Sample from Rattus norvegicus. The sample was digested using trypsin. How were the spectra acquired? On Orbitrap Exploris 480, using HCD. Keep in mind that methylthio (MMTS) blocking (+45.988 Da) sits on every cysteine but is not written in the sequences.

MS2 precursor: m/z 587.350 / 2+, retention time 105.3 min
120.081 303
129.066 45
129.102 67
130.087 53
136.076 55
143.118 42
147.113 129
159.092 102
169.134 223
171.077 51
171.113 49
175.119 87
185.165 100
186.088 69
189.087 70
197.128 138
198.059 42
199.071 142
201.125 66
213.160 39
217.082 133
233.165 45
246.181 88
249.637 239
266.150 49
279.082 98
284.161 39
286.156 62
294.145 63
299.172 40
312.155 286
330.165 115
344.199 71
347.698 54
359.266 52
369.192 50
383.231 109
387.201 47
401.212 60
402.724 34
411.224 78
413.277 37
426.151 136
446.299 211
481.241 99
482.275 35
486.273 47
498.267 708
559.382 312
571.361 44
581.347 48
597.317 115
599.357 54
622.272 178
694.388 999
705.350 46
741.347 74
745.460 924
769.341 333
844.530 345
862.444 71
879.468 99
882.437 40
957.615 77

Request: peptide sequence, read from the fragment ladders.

Neutral mass 1172.685 Da (precursor m/z 587.350, 2+).

y series, C-terminal end first, starting from the mass of water plus a proton (19.018):
y1 147.113: +128.095 = K
y2 246.181: +99.068 = V
y3 359.266: +113.085 = L/I
y4 446.299: +87.033 = S
y5 559.382: +113.083 = L/I
y6 745.460: +186.078 = W
y7 844.530: +99.070 = V
y8 957.615: +113.085 = L/I
Remaining mass between the last y ion and MH+: 216.08 = maybe D + T, or E + S; order not shown

b series read N-terminus first; origin at a proton (1.007):
b2 217.082: +216.075 = maybe D + T, or E + S; order not shown
b3 330.165: +113.083 = L/I

What the steps support is <216.075>LVWLSLVK; they leave the rest open. Read L as L or I.

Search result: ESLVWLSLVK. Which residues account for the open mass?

ES accounts for the 216.075 gap (calc. 216.075).
Calculated mass 1172.681 Da; observed 1172.685 Da.

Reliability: almost certain, 99%
Ions assigned: y1-H2O (129.102), y1-NH3 (130.087), y1 (147.113), imm(W) (159.092), a2 (189.087), b2-H2O (199.071), b2 (217.082), y2 (246.181), b3-H2O (312.155), b3 (330.165), y3 (359.266), int(WLS-H2O) (369.192), int(WLS) (387.201), b4-H2O (411.224), int(LSLV) (413.277), y4 (446.299), int(SLVW) (486.273), y5 (559.382), y6 (745.460), y7 (844.530), y8 (957.615)